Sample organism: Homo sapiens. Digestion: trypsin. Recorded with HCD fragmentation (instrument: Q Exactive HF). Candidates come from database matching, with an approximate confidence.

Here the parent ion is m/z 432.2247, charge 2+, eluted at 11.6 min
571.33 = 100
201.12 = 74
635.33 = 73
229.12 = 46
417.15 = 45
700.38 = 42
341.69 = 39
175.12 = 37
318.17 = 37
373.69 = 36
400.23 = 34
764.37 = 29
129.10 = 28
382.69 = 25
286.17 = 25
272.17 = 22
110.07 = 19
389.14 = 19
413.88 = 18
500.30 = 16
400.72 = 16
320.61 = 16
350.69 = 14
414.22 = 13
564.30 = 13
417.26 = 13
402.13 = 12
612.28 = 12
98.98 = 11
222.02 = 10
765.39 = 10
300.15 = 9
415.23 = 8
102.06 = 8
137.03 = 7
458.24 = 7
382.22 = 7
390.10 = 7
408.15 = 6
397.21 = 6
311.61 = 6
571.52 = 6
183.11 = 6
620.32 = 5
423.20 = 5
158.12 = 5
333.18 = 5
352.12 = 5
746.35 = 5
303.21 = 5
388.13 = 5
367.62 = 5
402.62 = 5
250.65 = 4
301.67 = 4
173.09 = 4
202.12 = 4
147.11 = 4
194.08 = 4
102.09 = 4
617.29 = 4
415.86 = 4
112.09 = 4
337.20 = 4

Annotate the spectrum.
y_1 +R = 175.12, y_2 +K = 303.21, y_3 +N = 417.26, y_4 +M[Oxidation] = 564.30, y_5 +A = 635.33, y_5^2 = 318.17, y_6 +E = 764.37, y_6^2 = 382.69, b_2 +VE = 229.12, b_3 +A = 300.15, y_3-17 = 400.23, y_4-64 = 500.30, y_5-64 = 571.33, y_5-64^2 = 286.17, y_6-64 = 700.38, y_6-18 = 746.35, y_6-64^2 = 350.69, y_6-18^2 = 373.69, a_2 = 201.12, E immonium = 102.06, R-17 immonium = 112.09, a_2 iso1 = 202.12

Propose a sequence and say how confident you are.
VEAM[Oxidation]NKR - very high, 99%

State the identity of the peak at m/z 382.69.
Peak m/z 382.69 -> y_6^2: the last 6 residues (EAMNKR), charge 2+.